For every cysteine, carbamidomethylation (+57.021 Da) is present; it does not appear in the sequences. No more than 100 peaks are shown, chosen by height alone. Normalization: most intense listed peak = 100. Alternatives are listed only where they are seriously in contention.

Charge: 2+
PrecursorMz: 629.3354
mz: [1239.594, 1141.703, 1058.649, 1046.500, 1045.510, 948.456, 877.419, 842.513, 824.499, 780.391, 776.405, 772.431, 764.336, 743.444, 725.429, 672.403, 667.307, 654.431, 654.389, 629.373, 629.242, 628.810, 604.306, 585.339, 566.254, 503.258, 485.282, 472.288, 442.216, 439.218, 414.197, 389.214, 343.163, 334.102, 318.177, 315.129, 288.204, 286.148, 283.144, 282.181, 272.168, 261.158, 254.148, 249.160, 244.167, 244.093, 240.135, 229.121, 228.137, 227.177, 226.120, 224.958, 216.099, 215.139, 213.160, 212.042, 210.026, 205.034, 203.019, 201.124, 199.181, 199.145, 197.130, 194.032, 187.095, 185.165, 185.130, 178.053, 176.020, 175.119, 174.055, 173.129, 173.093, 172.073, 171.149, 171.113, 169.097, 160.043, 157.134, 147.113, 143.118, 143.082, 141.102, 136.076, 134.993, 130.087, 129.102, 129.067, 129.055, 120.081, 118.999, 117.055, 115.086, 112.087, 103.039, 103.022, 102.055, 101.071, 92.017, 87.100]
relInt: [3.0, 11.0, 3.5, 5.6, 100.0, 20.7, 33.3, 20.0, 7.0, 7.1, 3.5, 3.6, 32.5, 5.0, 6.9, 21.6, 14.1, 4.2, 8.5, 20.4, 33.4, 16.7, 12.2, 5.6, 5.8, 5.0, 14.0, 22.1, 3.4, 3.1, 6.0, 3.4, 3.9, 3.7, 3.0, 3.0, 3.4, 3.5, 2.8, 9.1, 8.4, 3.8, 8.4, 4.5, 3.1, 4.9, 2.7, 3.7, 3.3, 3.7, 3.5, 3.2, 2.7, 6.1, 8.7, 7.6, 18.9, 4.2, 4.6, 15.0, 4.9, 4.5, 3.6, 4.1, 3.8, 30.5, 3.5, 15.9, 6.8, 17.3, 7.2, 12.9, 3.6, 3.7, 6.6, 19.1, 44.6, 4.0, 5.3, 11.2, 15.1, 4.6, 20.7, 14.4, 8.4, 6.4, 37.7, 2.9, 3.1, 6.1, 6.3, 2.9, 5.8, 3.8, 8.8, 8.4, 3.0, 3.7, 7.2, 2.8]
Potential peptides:
#1 LVPAICTNAGNK: 99%
Calculated monoisotopic mass: 1256.6547 Da | Precursor error: +1.2 ppm | Cleavages seen: 10 of 11 | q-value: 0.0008 | Species: Saccharomyces cerevisiae | Measured neutral mass: 1256.656 Da
Peaks accounted for:
y1-H2O	129.10
y1-NH3	130.09
y1	147.11
a2	185.17
b2	213.16
y2	261.16
int. PAI	282.18
y3	318.18
y4	389.21
y8++	439.22
int. PAIC	442.22
y5	503.26
y6	604.31
y7	764.34
y8	877.42
y9	948.46
y10	1045.51

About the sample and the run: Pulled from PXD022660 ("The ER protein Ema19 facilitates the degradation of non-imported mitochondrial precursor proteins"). Organisms in this study: Chlamydomonas reinhardtii and Saccharomyces cerevisiae. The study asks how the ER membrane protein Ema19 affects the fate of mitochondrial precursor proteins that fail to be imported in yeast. Sample conditions: material: cell lysate; medium: full medium with 2% glucose; extract: GFP-Trap co-immunoprecipitation, on-bead tryptic digest. The protease used was trypsin. The instrument used was Q Exactive HF. Peaks come from MaxQuant's processed lists, in which most multiply charged fragments are given as 1+.